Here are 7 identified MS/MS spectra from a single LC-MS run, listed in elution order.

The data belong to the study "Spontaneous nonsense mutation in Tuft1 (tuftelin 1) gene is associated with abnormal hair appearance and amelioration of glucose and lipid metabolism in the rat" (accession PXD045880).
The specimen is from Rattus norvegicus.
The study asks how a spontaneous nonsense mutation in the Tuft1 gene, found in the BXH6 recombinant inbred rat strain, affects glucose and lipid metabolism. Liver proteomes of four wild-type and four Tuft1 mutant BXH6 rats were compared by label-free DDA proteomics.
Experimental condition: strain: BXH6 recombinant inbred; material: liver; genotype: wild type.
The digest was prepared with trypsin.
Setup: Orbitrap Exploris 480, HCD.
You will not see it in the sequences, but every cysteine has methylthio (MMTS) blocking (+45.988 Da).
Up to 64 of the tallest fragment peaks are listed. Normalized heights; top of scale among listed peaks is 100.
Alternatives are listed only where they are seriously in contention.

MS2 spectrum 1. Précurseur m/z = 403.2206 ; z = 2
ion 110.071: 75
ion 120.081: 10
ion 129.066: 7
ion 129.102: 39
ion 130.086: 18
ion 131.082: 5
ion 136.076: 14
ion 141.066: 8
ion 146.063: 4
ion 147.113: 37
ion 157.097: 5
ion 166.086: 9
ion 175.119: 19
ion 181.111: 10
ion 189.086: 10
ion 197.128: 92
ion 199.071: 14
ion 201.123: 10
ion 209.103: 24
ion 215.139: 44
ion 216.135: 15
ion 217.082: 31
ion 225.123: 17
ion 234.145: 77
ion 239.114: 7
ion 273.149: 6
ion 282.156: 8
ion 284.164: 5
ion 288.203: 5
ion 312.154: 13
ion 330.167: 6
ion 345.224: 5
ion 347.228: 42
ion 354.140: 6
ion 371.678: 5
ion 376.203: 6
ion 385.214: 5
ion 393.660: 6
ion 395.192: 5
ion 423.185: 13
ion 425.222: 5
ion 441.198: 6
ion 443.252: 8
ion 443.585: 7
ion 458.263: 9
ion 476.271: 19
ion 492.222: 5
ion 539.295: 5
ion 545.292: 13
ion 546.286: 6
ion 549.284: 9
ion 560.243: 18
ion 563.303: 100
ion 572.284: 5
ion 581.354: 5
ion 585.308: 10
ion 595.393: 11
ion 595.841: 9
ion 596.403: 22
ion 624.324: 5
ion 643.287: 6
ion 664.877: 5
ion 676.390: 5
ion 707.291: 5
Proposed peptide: ELSEISK (very high)
What each peak is: y1-H2O 129.102 | y1-NH3 130.086 | y1 147.113 | int. SE-CO 189.086 | int. SE-H2O 199.071 | int. LS 201.123 | a2 215.139 | y2-H2O 216.135 | int. SE 217.082 | b2-H2O 225.123 | y2 234.145 | y5-H2O++ 273.149 | y5++ 282.156 | b3-H2O 312.154 | b3 330.167 | y3 347.228 | b4-H2O 441.198 | int. LSEI 443.252 | y4-H2O 458.263 | y4 476.271 | y5-H2O 545.292 | y5 563.303 | y6 676.390

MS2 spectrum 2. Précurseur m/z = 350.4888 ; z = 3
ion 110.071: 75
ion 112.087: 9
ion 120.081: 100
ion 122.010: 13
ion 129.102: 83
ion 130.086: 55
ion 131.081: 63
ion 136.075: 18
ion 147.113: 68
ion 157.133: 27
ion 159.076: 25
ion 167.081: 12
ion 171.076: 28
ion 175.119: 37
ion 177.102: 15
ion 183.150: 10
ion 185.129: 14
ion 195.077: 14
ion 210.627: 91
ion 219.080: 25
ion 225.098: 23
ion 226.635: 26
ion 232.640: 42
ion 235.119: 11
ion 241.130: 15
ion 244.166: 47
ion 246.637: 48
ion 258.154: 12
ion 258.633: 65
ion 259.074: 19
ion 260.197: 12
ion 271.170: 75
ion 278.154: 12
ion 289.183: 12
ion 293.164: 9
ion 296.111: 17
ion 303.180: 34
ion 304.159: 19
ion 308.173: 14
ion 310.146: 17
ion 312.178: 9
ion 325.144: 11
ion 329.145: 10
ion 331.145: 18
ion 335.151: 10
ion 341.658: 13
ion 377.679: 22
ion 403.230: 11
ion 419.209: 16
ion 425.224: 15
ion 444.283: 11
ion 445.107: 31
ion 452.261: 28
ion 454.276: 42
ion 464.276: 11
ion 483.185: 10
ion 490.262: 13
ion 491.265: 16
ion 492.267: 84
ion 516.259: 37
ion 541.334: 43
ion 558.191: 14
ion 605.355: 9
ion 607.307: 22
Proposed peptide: TRPHLCCK (very high)
What each peak is: H immonium 110.071 | R-NH3 immonium 112.087 | y1-H2O 129.102 | y1-NH3 130.086 | y1 147.113 | b2-NH3 241.130 | b4++ 246.637 | b2 258.154 | y2 296.111 | b5++ 303.180 | b6++ 377.679 | y3 445.107 | a4 464.276 | b4 492.267 | y4 558.191 | b5 605.355

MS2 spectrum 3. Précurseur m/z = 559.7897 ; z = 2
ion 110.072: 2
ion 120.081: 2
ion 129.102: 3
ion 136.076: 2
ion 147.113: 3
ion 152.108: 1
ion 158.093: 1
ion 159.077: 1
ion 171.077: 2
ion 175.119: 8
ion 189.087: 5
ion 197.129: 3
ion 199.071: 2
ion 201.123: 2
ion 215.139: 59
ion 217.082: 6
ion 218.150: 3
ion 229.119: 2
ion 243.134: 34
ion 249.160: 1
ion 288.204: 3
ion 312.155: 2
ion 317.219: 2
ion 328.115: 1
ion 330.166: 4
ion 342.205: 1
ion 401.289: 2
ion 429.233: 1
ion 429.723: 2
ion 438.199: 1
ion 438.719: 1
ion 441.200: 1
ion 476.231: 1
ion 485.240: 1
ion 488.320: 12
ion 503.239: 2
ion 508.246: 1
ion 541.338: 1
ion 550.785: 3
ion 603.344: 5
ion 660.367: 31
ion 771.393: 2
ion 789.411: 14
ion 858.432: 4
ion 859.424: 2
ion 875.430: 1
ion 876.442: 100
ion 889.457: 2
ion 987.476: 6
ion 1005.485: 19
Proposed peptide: LESEGDSLLR (very high)
What each peak is: y1-NH3 158.093 | y1 175.119 | int. ES-CO 189.087 | int. ES-H2O 199.071 | int. SL 201.123 | a2 215.139 | int. ES 217.082 | b2 243.134 | y2 288.204 | b3-H2O 312.155 | b3 330.166 | y3 401.289 | int. DSLL 429.233 | y8-H2O++ 429.723 | b4-H2O 441.200 | y4 488.320 | parent-H2O++ 550.785 | y5 603.344 | y6 660.367 | y7-H2O 771.393 | y7 789.411 | y8-H2O 858.432 | y8 876.442 | y9-H2O 987.476 | y9 1005.485

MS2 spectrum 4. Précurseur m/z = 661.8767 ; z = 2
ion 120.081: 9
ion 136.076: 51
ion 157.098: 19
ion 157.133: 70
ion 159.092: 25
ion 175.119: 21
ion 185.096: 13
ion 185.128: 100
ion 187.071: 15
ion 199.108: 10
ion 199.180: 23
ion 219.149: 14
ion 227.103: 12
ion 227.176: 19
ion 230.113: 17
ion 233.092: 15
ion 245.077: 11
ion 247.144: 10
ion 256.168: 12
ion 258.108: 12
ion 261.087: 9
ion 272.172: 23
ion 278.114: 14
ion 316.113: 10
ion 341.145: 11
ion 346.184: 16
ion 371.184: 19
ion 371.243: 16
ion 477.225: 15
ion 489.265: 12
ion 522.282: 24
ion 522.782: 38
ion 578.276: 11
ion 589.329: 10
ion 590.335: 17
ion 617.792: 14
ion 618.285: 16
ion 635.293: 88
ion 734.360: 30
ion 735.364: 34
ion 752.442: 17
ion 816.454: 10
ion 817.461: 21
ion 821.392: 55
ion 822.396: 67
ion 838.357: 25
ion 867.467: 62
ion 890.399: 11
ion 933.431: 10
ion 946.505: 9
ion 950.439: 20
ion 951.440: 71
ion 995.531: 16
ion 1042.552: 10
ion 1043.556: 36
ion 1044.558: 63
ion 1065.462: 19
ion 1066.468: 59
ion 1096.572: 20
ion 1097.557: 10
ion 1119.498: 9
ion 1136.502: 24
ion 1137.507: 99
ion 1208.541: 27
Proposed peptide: LLTQDGGPAVVPR (high)
What each peak is: y1 175.119 | a2 199.180 | b2 227.176 | y2 272.172 | y3 371.243 | y10-H2O++ 489.265 | y8 752.442 | y9 867.467 | y10 995.531 | y11 1096.572

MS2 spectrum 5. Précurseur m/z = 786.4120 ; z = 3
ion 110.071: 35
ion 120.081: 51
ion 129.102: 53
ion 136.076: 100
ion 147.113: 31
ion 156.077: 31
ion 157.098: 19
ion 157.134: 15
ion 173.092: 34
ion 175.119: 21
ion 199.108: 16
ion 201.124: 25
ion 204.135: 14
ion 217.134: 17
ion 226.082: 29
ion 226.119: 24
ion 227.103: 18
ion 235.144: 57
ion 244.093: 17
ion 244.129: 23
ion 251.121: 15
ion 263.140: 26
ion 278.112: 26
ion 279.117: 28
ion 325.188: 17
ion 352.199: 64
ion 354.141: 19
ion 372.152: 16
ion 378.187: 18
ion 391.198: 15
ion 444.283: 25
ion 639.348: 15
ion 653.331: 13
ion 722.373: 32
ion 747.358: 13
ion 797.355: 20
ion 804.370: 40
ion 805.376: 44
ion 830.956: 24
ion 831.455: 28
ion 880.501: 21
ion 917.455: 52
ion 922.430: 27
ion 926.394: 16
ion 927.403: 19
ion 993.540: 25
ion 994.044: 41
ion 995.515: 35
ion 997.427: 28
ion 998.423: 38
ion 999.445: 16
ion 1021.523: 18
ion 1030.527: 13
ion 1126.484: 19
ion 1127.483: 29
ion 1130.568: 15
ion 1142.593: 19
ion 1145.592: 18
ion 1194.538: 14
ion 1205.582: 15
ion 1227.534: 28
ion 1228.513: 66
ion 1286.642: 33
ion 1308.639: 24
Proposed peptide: ENQPEVSPALQLLQNHDPISK (high)
What each peak is: H immonium 110.071 | y1-H2O 129.102 | y1 147.113 | b2-H2O 226.082 | b2 244.093 | b3-H2O 354.141 | b3 372.152 | y4 444.283 | y15++ 830.956 | y15++ M+1 831.455 | y18++ 993.540 | y18++ M+1 994.044

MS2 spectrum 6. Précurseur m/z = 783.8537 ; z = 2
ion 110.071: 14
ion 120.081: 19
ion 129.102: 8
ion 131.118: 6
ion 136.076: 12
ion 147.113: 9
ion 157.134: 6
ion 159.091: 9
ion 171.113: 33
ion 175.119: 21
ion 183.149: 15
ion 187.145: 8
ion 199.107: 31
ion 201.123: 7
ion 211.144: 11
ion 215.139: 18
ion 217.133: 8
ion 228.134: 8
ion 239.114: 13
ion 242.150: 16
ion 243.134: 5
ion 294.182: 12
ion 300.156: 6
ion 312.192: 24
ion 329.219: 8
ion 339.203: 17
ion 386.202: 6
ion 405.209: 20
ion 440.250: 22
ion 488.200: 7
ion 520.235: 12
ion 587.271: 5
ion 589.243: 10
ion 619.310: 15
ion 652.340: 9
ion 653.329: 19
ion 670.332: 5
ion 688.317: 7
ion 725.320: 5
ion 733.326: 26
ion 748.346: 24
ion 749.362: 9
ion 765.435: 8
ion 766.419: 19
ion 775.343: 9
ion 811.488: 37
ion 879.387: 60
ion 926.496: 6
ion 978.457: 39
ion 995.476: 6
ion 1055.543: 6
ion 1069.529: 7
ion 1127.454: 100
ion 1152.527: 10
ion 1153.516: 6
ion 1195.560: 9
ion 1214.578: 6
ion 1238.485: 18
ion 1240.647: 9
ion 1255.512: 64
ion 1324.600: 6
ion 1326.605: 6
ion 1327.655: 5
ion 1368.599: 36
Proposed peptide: TPLQCVMEVDTER (very high)
What each peak is: a2 171.113 | y1 175.119 | int. PL-CO 183.149 | b2 199.107 | int. PL 211.144 | int. LQ 242.150 | b3-H2O 294.182 | b3 312.192 | int. PLQ 339.203 | y3 405.209 | b4 440.250 | int. PLQC 488.200 | y4 520.235 | int. PLQCV 587.271 | b5 589.243 | y5 619.310 | b6 688.317 | y12++ 733.326 | y6 748.346 | parent-NH3++ 775.343 | y7 879.387 | y8 978.457 | y9 1127.454 | y10-NH3 1238.485 | y10 1255.512 | y11 1368.599

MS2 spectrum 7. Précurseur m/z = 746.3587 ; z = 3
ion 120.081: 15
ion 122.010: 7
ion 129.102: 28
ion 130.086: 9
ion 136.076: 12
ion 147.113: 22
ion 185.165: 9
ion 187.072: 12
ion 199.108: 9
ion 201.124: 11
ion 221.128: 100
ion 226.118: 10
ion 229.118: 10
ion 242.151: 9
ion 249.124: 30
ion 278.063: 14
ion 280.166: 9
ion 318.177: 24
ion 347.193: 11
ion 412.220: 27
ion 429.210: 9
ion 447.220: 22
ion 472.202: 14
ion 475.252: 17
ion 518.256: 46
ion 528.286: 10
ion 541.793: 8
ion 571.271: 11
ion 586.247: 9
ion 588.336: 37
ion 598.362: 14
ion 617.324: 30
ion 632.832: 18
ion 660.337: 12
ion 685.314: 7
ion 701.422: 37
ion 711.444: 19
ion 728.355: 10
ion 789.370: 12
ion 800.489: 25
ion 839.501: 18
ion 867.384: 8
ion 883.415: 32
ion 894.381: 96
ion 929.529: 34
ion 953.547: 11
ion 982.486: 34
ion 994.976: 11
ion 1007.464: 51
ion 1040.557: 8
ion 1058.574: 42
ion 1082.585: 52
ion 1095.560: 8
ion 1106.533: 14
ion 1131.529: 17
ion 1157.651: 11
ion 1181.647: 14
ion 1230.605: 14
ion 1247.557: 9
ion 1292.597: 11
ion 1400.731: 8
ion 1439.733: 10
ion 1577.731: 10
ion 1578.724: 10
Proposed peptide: TFPTVNPSTGEVICQVAEGNK (very high)
What each peak is: F immonium 120.081 | y1-H2O 129.102 | y1-NH3 130.086 | y1 147.113 | int. GE 187.072 | int. PT 199.108 | int. TV 201.124 | a2 221.128 | int. EV 229.118 | b2 249.124 | int. CQ 278.063 | y3 318.177 | int. PTVN 412.220 | b4-H2O 429.210 | b4 447.220 | int. PSTGE 472.202 | y5 518.256 | b5-H2O 528.286 | int. PSTGEV 571.271 | y6 617.324 | b6 660.337 | y7-NH3 728.355 | y15++ 789.370 | y8 894.381 | y19++ 994.976 | y9 1007.464 | y10 1106.533 | b11 1131.529 | b12 1230.605 | y12 1292.597 | y15 1577.731 | y15 M+1 1578.724